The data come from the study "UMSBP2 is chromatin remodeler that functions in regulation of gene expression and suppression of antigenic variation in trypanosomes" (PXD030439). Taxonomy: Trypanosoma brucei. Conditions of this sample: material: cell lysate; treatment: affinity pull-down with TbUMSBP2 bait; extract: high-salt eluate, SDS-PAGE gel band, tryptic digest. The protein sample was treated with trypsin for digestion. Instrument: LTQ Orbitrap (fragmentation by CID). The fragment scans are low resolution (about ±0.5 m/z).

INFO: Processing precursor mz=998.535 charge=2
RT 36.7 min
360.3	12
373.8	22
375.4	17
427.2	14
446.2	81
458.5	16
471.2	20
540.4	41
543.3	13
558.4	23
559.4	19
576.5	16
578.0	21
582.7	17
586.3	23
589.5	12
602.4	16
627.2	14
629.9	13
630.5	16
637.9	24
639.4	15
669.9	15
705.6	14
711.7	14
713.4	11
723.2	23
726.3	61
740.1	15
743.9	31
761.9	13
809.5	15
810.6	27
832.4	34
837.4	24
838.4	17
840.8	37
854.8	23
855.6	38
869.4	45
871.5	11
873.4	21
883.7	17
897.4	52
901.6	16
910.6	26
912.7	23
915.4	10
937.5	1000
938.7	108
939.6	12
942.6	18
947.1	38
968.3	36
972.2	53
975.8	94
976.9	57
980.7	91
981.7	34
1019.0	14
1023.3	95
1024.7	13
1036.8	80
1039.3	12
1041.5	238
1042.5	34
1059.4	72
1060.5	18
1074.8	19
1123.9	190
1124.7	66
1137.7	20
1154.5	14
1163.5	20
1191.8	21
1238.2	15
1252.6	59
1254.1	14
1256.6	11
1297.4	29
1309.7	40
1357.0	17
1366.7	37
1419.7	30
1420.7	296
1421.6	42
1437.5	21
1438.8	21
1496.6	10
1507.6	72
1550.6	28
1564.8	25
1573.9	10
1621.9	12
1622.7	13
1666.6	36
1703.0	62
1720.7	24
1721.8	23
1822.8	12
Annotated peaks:
y4+: 446.2
y9+: 937.5
y11+ +SV: 1123.9
y12+ +E: 1252.6
y14+ +PA: 1420.7
y15+ +S: 1507.6
y16+ +G: 1564.8
b9+: 873.4
b11+ +SV: 1059.4
b14+ +PPL: 1366.7
b15+ +A: 1437.5
b16+ +L: 1550.6
b18+ +AV: 1720.7
b6-H2O+: 558.4
b11-H2O+: 1041.5
b15-H2O+: 1419.7
b18-H2O+: 1703.0
y9+ 13C: 938.7
b11-H2O+ 13C: 1042.5
b11+ 13C: 1060.5
y11+ 13C: 1124.7
y14+ 13C: 1421.6
b18+ 13C: 1721.8
Candidate: LGTC(cam)GSPAESVPPLALAVTR (0.99)
Molecular formula: C86H146N24O28S; Share of listed intensity explained: 57%; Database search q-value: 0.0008; From protein: Nucleoside phosphorylase, putative (Tb08.29H22.830, Q57VZ2); Organism: Trypanosoma brucei; Order not fixed by the main ion series: L1-C4, P7-A8, S10-V11, P12-L14, A17-V18, T19-R20